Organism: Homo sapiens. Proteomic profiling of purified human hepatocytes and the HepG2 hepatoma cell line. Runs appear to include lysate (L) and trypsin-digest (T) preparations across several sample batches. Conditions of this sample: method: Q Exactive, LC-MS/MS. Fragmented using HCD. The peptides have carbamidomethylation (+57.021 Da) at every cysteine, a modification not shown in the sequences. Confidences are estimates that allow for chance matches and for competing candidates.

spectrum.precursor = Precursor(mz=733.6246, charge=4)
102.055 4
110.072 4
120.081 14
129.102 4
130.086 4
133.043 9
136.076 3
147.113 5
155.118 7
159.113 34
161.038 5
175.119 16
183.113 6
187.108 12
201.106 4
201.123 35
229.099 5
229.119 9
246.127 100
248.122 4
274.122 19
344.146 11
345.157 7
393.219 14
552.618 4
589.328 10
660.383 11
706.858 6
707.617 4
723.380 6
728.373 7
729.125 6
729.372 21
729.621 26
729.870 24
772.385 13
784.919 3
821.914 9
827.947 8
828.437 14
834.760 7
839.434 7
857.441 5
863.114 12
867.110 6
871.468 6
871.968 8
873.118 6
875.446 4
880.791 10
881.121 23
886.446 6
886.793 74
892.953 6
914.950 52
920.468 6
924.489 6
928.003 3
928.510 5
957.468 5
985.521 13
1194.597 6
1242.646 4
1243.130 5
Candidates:
#1 CIAASRIFVEESIYDEFVRRSVER (high)
Mods: only the fixed ones
Monoisotopic mass: 2930.4709 Da
Matched intensity: 64%
Bond coverage: 11 of 23
What each peak is: 102.055 (E immonium) | 120.081 (F immonium) | 133.043 (a1) | 136.076 (Y immonium) | 159.113 (int SV-CO) | 175.119 (y1) | 183.113 (int SI-H2O) | 187.108 (int SV) | 201.123 (int SI) | 229.119 (int VE) | 246.127 (a2) | 274.122 (b2) | 345.157 (b3) | 393.219 (y9^3) | 552.618 (y13^3) | 589.328 (y9^2) | 728.373 (y11^2) | 729.125 (parent-H2O^4) | 729.372 (parent-NH3^4) | 729.621 (parent-NH3^4 13C) | 729.870 (b13-H2O^2) | 784.919 (y12^2) | 828.437 (y13^2) | 839.434 (y20^3) | 863.114 (y21^3) | 886.793 (y22^3) | 892.953 (y14^2) | 924.489 (y23^3) | 957.468 (y15^2)